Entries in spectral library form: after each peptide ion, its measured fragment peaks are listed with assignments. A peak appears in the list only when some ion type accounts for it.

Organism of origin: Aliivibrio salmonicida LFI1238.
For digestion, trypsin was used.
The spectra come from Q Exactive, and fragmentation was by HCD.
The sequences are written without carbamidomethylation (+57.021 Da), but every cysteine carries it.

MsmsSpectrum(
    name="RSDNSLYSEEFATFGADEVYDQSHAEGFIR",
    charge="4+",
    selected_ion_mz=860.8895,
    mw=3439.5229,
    peaks=[(244.0925, 162, "int DQ"), (245.0766, 237, "int DE"), (249.1232, 122, "int TF"), (259.0926, 130, "int EE"), (288.2027, 93, "y2"), (306.1444, 82, "int TFG"), (316.1140, 76, "int ADE"), (328.1137, 83, "int SEE-H2O"), (344.1450, 109, "int DEV"), (346.1241, 223, "int SEE"), (359.1677, 165, "b3"), (373.1344, 146, "int GADE"), (391.1608, 98, "int FGAD"), (453.2093, 67, "b8-H2O++"), (492.2928, 435, "y4"), (517.7310, 105, "b9-H2O++"), (542.2313, 83, "b5-H2O"), (560.2425, 263, "b5"), (580.2783, 101, "y10++"), (582.2524, 66, "b10-H2O++"), (591.2548, 117, "b10++"), (621.3354, 273, "y5"), (645.3317, 156, "a6"), (661.8093, 228, "y11++"), (673.3259, 684, "b6"), (692.3722, 379, "y6"), (711.3441, 137, "y12++"), (775.8652, 102, "y13++"), (776.3671, 126, "y13++ iso1"), (808.3945, 149, "a7"), (829.4313, 320, "y7"), (833.3788, 159, "y14++"), (836.3889, 686, "b7"), (868.8961, 127, "y15++"), (897.4086, 467, "y16++"), (905.4100, 170, "b8-H2O"), (916.4633, 398, "y8"), (923.4213, 225, "b8"), (970.9419, 177, "y17++"), (1021.4648, 157, "y18++"), (1024.4670, 85, "a9"), (1027.4971, 120, "y9-NH3"), (1044.5216, 387, "y9"), (1052.4640, 431, "b9"), (1056.9844, 75, "y19++"), (1153.5112, 153, "a10"), (1159.5492, 433, "y10"), (1181.5063, 999, "b10"), (1300.5780, 65, "a11"), (1322.6121, 707, "y11"), (1328.5739, 155, "b11"), (1371.6187, 68, "a12"), (1399.6117, 124, "b12"), (1421.6844, 181, "y12"), (1482.6494, 144, "b13-H2O"), (1550.7258, 71, "y13"), (1665.7495, 69, "y14")]
)
Chance of being right: 99%

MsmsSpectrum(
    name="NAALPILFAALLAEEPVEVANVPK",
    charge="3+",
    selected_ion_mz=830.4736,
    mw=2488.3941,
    peaks=[(183.1491, 148, "int LP-CO"), (185.1284, 68, "int AL"), (186.0872, 714, "b2"), (197.1283, 107, "int PV"), (201.0868, 100, "int AE"), (211.1440, 181, "int LP"), (226.1548, 69, "y2-H2O"), (229.1180, 81, "int VE"), (229.1293, 186, "a3"), (239.1136, 56, "b3-H2O"), (240.0977, 108, "b3-NH3"), (244.1654, 432, "y2"), (256.1654, 55, "int AAL"), (257.1241, 999, "b3"), (259.0922, 52, "int EE"), (285.1553, 53, "int VAN"), (290.1496, 50, "int FAA"), (300.1553, 48, "int EVA"), (324.2279, 208, "int LPI"), (326.1707, 205, "int EPV"), (343.2338, 50, "y3"), (370.2082, 205, "b4"), (403.2334, 71, "int LFAA"), (425.2387, 109, "int PVEV"), (471.2964, 130, "int PILF"), (476.7765, 98, "y9++"), (496.2765, 63, "int PVEVA"), (528.3141, 152, "y5"), (542.3339, 140, "int PILFA"), (610.3188, 140, "int PVEVAN"), (613.3709, 285, "int PILFAA"), (627.3815, 88, "y6"), (693.4284, 62, "b7"), (756.4249, 112, "y7"), (855.4939, 43, "y8"), (911.5373, 43, "b9"), (952.5458, 437, "y9"), (982.5713, 123, "b10"), (1081.5873, 116, "y10"), (1095.6567, 48, "b11"), (1210.6310, 161, "y11"), (1281.6670, 175, "y12"), (1394.7513, 81, "y13")]
)
Chance of being right: 99%